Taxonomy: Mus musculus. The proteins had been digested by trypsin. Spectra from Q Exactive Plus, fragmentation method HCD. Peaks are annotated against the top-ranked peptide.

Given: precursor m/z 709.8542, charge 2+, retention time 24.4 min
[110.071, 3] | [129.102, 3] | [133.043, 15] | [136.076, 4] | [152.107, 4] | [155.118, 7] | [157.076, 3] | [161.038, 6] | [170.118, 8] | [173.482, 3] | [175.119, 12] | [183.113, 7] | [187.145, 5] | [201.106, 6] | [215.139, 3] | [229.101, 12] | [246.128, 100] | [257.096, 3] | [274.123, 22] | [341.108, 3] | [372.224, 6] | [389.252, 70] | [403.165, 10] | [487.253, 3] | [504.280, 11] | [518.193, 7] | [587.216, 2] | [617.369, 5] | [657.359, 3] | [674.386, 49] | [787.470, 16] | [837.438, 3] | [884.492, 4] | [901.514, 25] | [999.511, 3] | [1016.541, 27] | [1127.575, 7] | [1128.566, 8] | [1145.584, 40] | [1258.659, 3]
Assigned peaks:
175.119: y1
389.252: y2
504.280: y3
617.369: y4
674.386: y5
787.470: y6
901.514: y7
1016.541: y8
1145.584: y9
1258.659: y10
274.123: b2
403.165: b3
518.193: b4
372.224: y2-NH3
487.253: y3-NH3
657.359: y5-NH3
884.492: y7-NH3
999.511: y8-NH3
1127.575: y9-H2O
1128.566: y9-NH3
133.043: a1
246.128: a2
Possible peptides: {"C[Carbamidomethyl]LEDNLGIDK[hydroxyisobutyryl]R": "highly likely"}
Molecular formula: C58H99N17O22S | Calculated monoisotopic mass: 1417.6871 Da | Share of listed intensity explained: 84% | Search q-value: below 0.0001